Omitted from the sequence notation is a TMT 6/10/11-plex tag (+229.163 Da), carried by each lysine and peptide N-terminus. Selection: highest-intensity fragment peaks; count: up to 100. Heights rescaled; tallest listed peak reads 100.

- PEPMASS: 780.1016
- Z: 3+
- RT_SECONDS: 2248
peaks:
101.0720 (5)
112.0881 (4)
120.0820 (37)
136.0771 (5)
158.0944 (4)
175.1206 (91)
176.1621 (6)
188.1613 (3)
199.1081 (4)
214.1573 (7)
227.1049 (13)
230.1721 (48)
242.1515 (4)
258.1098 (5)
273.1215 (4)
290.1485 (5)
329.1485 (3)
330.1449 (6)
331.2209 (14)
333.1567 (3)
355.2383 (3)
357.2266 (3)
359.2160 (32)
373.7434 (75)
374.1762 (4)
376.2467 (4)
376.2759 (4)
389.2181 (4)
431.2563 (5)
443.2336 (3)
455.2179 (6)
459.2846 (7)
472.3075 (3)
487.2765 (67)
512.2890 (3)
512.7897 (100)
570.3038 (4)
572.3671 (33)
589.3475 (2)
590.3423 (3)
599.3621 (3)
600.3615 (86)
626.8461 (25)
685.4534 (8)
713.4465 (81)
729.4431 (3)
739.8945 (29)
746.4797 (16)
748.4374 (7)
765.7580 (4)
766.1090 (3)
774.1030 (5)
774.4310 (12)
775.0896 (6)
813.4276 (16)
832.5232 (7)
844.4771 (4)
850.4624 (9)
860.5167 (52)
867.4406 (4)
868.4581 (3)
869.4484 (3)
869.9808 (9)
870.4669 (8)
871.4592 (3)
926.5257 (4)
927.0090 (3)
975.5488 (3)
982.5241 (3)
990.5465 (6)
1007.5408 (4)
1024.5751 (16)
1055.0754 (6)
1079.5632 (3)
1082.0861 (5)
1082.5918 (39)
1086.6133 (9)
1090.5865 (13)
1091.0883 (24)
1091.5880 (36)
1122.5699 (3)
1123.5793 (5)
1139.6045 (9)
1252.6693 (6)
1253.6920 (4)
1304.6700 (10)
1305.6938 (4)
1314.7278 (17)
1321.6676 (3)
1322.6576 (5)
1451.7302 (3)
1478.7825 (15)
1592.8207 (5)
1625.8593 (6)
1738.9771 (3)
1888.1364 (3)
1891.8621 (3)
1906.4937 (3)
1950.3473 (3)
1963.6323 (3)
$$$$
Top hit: EQIIFPEIDYDKVDR
Confidence in the match: 99%
Modified residues: only the fixed ones
Fragment ions: Q immonium at 101.07 | R-NH3 immonium at 112.09 | F immonium at 120.08 | Y immonium at 136.08 | y1-NH3 at 158.09 | y1 at 175.12 | int PE-CO at 199.11 | int QI-CO at 214.16 | int PE at 227.10 | cleaved tag at 230.17 | int QI at 242.15 | y2-NH3 at 273.12 | y2 at 290.15 | a1 at 331.22 | int QII at 355.24 | b1 at 359.22 | y4^2 at 373.74 | int FPE at 374.18 | y3 at 389.22 | y5^2 at 431.26 | int PEID at 455.22 | a2 at 459.28 | b2 at 487.28 | y6^2 at 512.79 | y7^2 at 570.30 | a3 at 572.37 | b3 at 600.36 | y8^2 at 626.85 | a4 at 685.45 | b4 at 713.45 | y10^2 at 739.89 | y4 at 746.48 | precursor-H2O^3 at 774.10 | precursor-NH3^3 at 774.43 | y11^2 at 813.43 | a5 at 832.52 | y5-NH3 at 844.48 | b5 at 860.52 | y12^2 at 869.98 | b12^2 at 975.55 | y14^2 at 990.55 | y6-NH3 at 1007.54 | y6 at 1024.58 | b14^2 at 1082.59 | b7 at 1086.61 | y7-NH3 at 1122.57 | y7 at 1139.60 | b9 at 1314.73 | y10 at 1478.78 | b11 at 1592.82 | y11 at 1625.86

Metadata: Digestion of the proteins employed trypsin. MS/MS fragmentation: HCD.